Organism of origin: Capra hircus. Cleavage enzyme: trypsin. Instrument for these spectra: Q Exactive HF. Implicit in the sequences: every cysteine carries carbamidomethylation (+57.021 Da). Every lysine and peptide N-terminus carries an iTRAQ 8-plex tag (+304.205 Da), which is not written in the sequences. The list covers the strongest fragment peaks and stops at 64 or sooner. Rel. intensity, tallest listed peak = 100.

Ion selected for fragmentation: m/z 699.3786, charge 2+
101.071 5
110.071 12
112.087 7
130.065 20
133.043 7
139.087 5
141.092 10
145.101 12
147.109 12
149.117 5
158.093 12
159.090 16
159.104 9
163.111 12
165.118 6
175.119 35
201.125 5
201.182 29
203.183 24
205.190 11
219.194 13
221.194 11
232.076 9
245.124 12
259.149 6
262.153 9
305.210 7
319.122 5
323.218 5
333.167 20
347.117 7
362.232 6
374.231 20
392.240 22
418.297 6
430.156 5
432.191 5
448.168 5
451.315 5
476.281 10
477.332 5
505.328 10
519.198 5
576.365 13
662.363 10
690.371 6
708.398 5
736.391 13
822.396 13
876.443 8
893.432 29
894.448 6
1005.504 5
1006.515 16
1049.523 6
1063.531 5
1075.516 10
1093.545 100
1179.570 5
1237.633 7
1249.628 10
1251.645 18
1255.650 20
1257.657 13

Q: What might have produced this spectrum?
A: SIACWTLSR [very strong, 99%]

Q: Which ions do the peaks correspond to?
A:
- y1, 175.119
- y2, 262.153
- y4, 476.281
- y5, 662.363
- y6, 822.396
- y7, 893.432
- y8, 1006.515
- b1, 392.240
- b2, 505.328
- b3, 576.365
- b4, 736.391
- y1-NH3, 158.093
- y2-NH3, 245.124
- b6-H2O, 1005.504
- a2, 477.332
- a4, 708.398
- precursor-H2O^2, 690.371
- internal-CWT-H2O, 430.156
- internal-CWT, 448.168
- internal-ACWT, 519.198
- immonium R-NH3, 112.087
- immonium C(cam), 133.043
- immonium W, 159.090

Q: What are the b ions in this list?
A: b1, b2, b3 and b4.

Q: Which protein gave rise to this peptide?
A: Importin N-terminal domain-containing protein (A0A8C2Y4I3), residues 505 to 513 (shared; other genes: 3).